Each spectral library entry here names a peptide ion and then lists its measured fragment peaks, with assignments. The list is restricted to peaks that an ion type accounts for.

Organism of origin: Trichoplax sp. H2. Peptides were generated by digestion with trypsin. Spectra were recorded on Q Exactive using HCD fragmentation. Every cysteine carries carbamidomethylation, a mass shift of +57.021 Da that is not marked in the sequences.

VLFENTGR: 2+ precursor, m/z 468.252
| 72.081 | 61 | "Imm-V",
| 74.061 | 2 | "Imm-T",
| 84.045 | 7 | "Imm-E-H2O",
| 86.097 | 63 | "Imm-L/I",
| 87.056 | 2 | "Imm-N",
| 102.055 | 2 | "Imm-E",
| 112.088 | 2 | "Imm-R-NH3",
| 120.081 | 100 | "Imm-F",
| 175.119 | 8 | "y1",
| 185.165 | 47 | "a2",
| 213.160 | 15 | "b2",
| 244.092 | 2 | "int(EN)",
| 249.123 | 2 | "int(FE-CO)",
| 277.119 | 2 | "int(FE)",
| 333.191 | 1 | "y3",
| 447.232 | 10 | "y4",
| 576.276 | 9 | "y5",
| 723.343 | 13 | "y6"
Match confidence: high, 98%

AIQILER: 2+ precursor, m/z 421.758
| 84.045 | 9 | "Imm-E-H2O",
| 86.097 | 100 | "Imm-L/I",
| 101.071 | 17 | "Imm-Q",
| 102.055 | 2 | "Imm-E",
| 157.133 | 63 | "a2",
| 158.092 | 1 | "y1-NH3",
| 175.119 | 14 | "y1",
| 185.128 | 13 | "b2",
| 199.180 | 9 | "int(IL-CO)",
| 214.156 | 2 | "int(IQ-CO)",
| 227.174 | 2 | "int(IL)",
| 242.149 | 2 | "int(IQ)",
| 304.160 | 7 | "y2",
| 313.188 | 4 | "b3",
| 320.692 | 18 | "y5-H2O++",
| 417.245 | 12 | "y3",
| 530.331 | 14 | "y4",
| 641.355 | 2 | "y5-NH3",
| 658.385 | 7 | "y5"
Match confidence: high, 99%

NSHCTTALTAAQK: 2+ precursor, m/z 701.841
| 110.071 | 82 | "Imm-H",
| 129.102 | 43 | "y1-H2O",
| 130.086 | 24 | "y1-NH3",
| 147.113 | 59 | "y1",
| 200.103 | 7 | "int(AQ)",
| 202.082 | 6 | "b2",
| 207.088 | 6 | "int(SH-H2O)",
| 225.099 | 7 | "int(SH)",
| 257.161 | 28 | "y2-H2O",
| 258.145 | 41 | "y2-NH3",
| 275.170 | 31 | "y2",
| 298.097 | 25 | "int(HC)",
| 321.130 | 30 | "b3-H2O",
| 339.142 | 40 | "b3",
| 346.207 | 29 | "y3",
| 417.246 | 23 | "y4",
| 484.713 | 22 | "b9-H2O++",
| 493.724 | 7 | "b9++",
| 499.170 | 25 | "b4",
| 518.291 | 23 | "y5",
| 601.304 | 100 | "y11++",
| 631.372 | 8 | "y6",
| 644.826 | 7 | "y12++",
| 693.328 | 11 | "prec-NH3++",
| 803.462 | 12 | "y8",
| 885.381 | 22 | "b8",
| 904.513 | 51 | "y9",
| 1064.539 | 83 | "y10",
| 1128.505 | 14 | "b11"
Match confidence: high, 99%

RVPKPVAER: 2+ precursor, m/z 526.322
| 84.081 | 15 | "Imm-K-NH3",
| 112.087 | 23 | "Imm-R-NH3",
| 157.109 | 25 | "y1-H2O",
| 175.119 | 100 | "y1",
| 228.181 | 6 | "a2",
| 239.150 | 5 | "b2-NH3",
| 256.176 | 7 | "b2",
| 517.810 | 42 | "prec-NH3++",
| 571.320 | 7 | "y5",
| 796.468 | 31 | "y7",
| 877.522 | 11 | "b8",
| 895.532 | 12 | "y8"
Match confidence: high, 99%